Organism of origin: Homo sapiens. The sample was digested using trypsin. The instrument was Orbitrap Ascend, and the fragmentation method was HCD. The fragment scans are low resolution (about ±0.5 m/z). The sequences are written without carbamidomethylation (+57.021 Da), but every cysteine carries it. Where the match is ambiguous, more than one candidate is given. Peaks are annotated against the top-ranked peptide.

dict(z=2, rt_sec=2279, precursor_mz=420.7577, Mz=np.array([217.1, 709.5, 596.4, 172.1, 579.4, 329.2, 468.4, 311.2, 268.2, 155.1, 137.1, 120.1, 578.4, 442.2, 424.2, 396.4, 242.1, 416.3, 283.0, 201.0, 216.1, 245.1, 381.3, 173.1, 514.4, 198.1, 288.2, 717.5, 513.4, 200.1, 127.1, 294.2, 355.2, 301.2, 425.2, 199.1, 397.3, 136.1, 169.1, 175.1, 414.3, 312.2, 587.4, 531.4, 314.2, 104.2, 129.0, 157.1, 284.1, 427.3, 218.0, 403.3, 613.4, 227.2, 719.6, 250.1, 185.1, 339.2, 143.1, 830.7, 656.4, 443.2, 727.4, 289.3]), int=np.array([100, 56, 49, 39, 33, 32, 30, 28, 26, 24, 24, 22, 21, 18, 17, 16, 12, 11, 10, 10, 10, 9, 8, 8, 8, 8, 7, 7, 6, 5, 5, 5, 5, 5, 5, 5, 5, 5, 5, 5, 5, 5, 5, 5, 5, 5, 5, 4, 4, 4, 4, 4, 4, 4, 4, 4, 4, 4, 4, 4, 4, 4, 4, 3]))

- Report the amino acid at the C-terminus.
  That is lysine (K).

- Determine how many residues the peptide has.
  Its length is 7 residues.

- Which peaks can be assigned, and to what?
  y1 +K(+8)	155.1
y2 +L	268.2
y3 +L	381.3
y4 +S	468.4
y5 +Q	596.4
y6 +L	709.5
b2 +ML	245.1
y1-H2O	137.1
y5-H2O	578.4
y5-NH3	579.4
b2-H2O	227.2
b3-H2O	355.2
b4-H2O	442.2
a2	217.1

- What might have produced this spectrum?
  MLQSLLK(+8)
Assignment confidence: 0.98
Other contenders: none

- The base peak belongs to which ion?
  The ion observed at m/z 217.1 is a2. It represents the first 2 residues (ML), charge 1+, minus CO.

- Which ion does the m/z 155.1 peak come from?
  m/z 155.1 is labelled y1, which refers to the last residue (K), charge 1+.

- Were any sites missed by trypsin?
  Zero missed sites.